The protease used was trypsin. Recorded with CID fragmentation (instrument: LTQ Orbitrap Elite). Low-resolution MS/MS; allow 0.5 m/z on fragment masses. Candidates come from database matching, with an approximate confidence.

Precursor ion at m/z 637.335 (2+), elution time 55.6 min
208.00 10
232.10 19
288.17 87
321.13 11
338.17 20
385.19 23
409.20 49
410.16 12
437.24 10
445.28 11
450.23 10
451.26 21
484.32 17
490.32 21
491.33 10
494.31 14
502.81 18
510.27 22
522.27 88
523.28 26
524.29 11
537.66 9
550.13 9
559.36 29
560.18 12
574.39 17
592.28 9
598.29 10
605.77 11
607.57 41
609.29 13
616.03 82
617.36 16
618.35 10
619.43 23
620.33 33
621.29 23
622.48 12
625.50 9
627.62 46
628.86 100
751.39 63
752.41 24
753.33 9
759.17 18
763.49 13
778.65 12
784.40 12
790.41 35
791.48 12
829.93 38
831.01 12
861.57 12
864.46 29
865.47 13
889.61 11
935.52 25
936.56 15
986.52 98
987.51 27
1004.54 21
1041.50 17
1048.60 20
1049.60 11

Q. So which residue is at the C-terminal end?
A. Arginine, R.

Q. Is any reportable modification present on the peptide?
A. Yes (carbamylation on the N-terminus).

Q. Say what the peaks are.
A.
  288.17 y2
  385.19 b3
  445.28 y7 2+
  484.32 b4
  490.32 y4
  502.81 y8 2+
  559.36 y9 2+
  619.43 a5
  784.40 b6
  790.41 y6
  791.48 y6 isotope
  889.61 y7
  986.52 b8
  1004.54 y8

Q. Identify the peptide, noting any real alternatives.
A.
#1 (+43.01)-IIDVYHSDLR	85%
#2 another sequence or form	15%

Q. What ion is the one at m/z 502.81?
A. That's y8 2+ at m/z 502.81, in other words the last 8 residues (DVYHSDLR), charge 2+.

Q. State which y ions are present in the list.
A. y2, y4, y6, y7, y8 and y9.

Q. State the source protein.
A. Type I glyceraldehyde-3-phosphate dehydrogenase (BAE27_14765, A0A1E7YJ75), residues 191 to 200; it is shared, with other genes numbering 1.

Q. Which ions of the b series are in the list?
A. b3, b4, b6 and b8.